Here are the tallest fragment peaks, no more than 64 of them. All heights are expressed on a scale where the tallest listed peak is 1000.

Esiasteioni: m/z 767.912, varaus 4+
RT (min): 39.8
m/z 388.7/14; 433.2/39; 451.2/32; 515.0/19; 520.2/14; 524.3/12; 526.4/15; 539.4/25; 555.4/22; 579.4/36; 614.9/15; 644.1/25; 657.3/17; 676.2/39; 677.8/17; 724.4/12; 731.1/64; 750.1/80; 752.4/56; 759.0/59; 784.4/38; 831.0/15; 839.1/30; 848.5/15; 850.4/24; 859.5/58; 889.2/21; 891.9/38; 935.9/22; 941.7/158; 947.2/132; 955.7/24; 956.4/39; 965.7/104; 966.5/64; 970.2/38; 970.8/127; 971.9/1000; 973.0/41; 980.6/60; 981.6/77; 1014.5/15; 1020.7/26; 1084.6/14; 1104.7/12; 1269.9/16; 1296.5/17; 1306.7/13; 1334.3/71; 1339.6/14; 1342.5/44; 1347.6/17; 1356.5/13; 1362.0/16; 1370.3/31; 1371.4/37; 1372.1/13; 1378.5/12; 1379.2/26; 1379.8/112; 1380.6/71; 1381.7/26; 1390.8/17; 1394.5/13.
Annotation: 555.4 is y7²⁺; 784.4 is y11²⁺; 891.9 is y13²⁺; 956.4 is y14²⁺; 433.2 is b1; 579.4 is b4²⁺; 644.1 is b5²⁺; 859.5 is b9²⁺; 980.6 is b11²⁺; 941.7 is b16³⁺; 965.7 is b17³⁺; 971.9 is b11-H2O²⁺ or b11-NH3²⁺
Sequence: (+304.21)-QK(+304.21)YEESQSELESSQK(+304.21)EAR (0.99)
Modified residues: a TMTpro tag on the N-terminus, a TMTpro tag on K2 and a TMTpro tag on K15
Matched intensity: 48%
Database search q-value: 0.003
Residues the ladder does not order: K2-E4, S6-Q7, S8-E9, L10-E11, S12-E16

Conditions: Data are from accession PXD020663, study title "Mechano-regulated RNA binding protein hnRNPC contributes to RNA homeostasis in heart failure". In terms of species, the sample is from Homo sapiens. Peptides were generated by digestion with trypsin. Instrument: Orbitrap Fusion Lumos (fragmentation by CID). Expect fragment mass errors of up to 0.5 m/z.